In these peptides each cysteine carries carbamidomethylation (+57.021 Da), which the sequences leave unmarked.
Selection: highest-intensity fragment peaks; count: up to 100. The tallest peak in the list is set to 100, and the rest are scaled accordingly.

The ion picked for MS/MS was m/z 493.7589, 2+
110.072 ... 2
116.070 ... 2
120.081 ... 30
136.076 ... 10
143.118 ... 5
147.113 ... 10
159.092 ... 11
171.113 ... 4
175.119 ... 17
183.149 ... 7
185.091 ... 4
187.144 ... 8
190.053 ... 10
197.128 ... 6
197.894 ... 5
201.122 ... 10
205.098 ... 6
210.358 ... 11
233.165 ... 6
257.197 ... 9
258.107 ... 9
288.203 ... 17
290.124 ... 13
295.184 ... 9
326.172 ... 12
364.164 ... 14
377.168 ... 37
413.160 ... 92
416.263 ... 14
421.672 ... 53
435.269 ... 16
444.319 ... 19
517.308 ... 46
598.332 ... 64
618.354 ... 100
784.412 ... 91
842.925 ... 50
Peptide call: TTWYFLR, near certain, 99%
Calculated monoisotopic mass: 985.5022 Da; Backbone bonds with an ion: 5 of 6; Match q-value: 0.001; Protein: Vacuole membrane protein (CHLRE_06g272000v5, A0A2K3DNE8); Protein positions: 34-40; Species: Chlamydomonas reinhardtii; Stretches of unproven order: none
Assignments:
- y1, 175.119
- y2, 288.203
- y3, 435.269
- y4, 598.332
- y5, 784.412
- b2-18, 185.091
- imm(F), 120.081
- imm(Y), 136.076
- imm(W), 159.092

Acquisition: The material is from Chlamydomonas reinhardtii. Conditions of this sample: material: cells, membrane-enriched pellet; treatment: UV-B; time: 16 h; medium: High Salt Medium. The digestion used trypsin. Note that the instrument was Q Exactive HF.